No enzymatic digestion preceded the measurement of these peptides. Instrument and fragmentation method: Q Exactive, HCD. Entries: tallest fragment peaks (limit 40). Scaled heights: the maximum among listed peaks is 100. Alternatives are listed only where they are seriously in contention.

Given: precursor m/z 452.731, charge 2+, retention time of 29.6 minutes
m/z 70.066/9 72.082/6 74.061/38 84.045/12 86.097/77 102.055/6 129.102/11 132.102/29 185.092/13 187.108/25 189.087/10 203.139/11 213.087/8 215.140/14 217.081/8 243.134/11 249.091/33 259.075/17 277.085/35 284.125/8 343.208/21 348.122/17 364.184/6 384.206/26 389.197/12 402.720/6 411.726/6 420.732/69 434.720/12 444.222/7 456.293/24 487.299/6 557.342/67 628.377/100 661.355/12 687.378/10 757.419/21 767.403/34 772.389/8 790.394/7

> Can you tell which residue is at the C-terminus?
Residue: leucine or isoleucine (L/I).

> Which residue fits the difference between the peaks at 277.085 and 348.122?
The spacing of 71.037 matches alanine (A), whose residue mass is 71.037.

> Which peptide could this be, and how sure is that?
M[+15.9949]EAAPRTL
Confidence: confident

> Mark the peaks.
- P immonium, 70.066
- T immonium, 74.061
- E-H2O immonium, 84.045
- L/I immonium, 86.097
- E immonium, 102.055
- y1, 132.102
- b2-CH4SO, 213.087
- y2-H2O, 215.140
- a2, 249.091
- b2-H2O, 259.075
- b2, 277.085
- b3-CH4SO, 284.125
- b3, 348.122
- precursor-CH4SO 2+, 420.732
- precursor-NH3 2+, 444.222
- y5, 557.342
- y6, 628.377
- y7, 757.419